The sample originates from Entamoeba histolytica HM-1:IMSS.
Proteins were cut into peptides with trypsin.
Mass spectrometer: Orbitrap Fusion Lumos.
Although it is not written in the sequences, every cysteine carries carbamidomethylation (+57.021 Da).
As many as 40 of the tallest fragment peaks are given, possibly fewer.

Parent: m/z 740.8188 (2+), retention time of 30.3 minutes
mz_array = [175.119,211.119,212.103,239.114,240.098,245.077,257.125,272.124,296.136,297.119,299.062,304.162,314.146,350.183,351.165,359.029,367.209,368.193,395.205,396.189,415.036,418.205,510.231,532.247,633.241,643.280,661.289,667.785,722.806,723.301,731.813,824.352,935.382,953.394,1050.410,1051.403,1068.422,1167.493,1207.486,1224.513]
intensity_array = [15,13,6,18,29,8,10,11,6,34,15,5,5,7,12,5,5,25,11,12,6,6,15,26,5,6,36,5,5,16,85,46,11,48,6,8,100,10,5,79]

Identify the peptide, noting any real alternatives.
1. QQGVDEYENNER (confidence 99%)

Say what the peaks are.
{"175.119": "y1", "239.114": "b2-H2O", "240.098": "b2-NH3", "245.077": "int. DE", "257.125": "b2", "272.124": "int. GVD", "296.136": "b3-H2O", "297.119": "b3-NH3", "304.162": "y2", "314.146": "b3", "395.205": "b4-H2O", "396.189": "b4-NH3", "418.205": "y3", "510.231": "b5-H2O", "532.247": "y4", "643.280": "y5-H2O", "661.289": "y5", "667.785": "y11-H2O^2", "731.813": "parent-H2O^2", "824.352": "y6", "935.382": "y7-H2O", "953.394": "y7", "1050.410": "y8-H2O", "1051.403": "y8-NH3", "1068.422": "y8", "1167.493": "y9", "1207.486": "y10-NH3", "1224.513": "y10"}

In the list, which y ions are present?
y1, y2, y3, y4, y5, y6, y7, y8, y9 and y10.

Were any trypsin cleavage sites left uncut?
None were missed.

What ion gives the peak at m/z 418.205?
The annotation at m/z 418.205 is y3, which stands for the last 3 residues (NER), charge 1+.